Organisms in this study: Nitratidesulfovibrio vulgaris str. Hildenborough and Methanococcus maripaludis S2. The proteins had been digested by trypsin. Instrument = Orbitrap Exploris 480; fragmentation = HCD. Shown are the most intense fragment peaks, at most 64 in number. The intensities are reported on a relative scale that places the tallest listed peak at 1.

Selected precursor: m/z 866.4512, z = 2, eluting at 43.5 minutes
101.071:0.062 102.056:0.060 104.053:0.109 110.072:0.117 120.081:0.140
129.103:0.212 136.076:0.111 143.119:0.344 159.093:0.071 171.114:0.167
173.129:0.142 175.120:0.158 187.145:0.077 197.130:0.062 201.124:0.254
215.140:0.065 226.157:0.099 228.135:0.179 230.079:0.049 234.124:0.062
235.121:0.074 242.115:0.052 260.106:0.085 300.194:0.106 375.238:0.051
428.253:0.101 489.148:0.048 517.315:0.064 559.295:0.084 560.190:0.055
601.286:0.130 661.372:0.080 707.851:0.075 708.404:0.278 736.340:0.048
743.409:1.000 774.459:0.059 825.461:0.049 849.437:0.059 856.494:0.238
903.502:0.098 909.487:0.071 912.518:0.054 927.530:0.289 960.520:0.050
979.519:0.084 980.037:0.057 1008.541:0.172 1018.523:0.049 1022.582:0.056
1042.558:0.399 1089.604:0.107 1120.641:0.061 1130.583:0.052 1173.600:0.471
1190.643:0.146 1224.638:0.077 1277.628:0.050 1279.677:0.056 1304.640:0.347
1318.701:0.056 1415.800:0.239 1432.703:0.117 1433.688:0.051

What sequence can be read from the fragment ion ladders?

The uncharged mass of the precursor at m/z 866.4512 (2+) is 1730.888 Da.

y series, C-terminal residue first, counted from water plus a proton (19.018):
y1 175.120: +156.102 = R
y3 375.238: +200.118 = a gap that could be L/I + S, or T + V
y5 517.315: +142.077 = a mass that would fit A + A
y7 743.409: +226.094 = a gap that could be E + P
y8 856.494: +113.085 = L/I
y9 927.530: +71.036 = A
y10 1042.558: +115.028 = D
y11 1173.600: +131.042 = M
y12 1304.640: +131.040 = M
y13 1432.703: +128.063 = Q
From: last y ion; to: whole peptide (MH+); difference: 299.19 = unidentified residues

b fragments, read from the N-terminus, starting with one proton (1.007):
b2 201.124: +200.117 = a gap that could be L/I + S, or T + V
b3 300.194: +99.070 = V
b4 428.253: +128.059 = Q
b5 559.295: +131.042 = M

Combined: [200.117]VQMMDAL[226.094][142.077][200.118]R. These steps give only the mass of each gap. Mass does not tell L from I, so L stands for either.

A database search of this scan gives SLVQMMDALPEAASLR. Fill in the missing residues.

- SL: calculated 200.116, observed 200.117
- PE: calculated 226.095, observed 226.094
- AA: calculated 142.074, observed 142.077
- SL: calculated 200.116, observed 200.118
The peptide's calculated mass is 1730.870 Da.

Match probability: 0.99
Fragment ions: 101.07 = immonium Q, 102.06 = immonium E, 104.05 = immonium M, 173.13 = a2, 175.12 = y1, 201.12 = b2, 228.14 = internal VQ, 260.11 = internal QM, 300.19 = b3, 375.24 = y3, 428.25 = b4, 517.32 = y5, 559.30 = b5, 707.85 = y13-H2O 2+, 743.41 = y7, 856.49 = y8, 927.53 = y9, 1042.56 = y10, 1173.60 = y11, 1304.64 = y12, 1432.70 = y13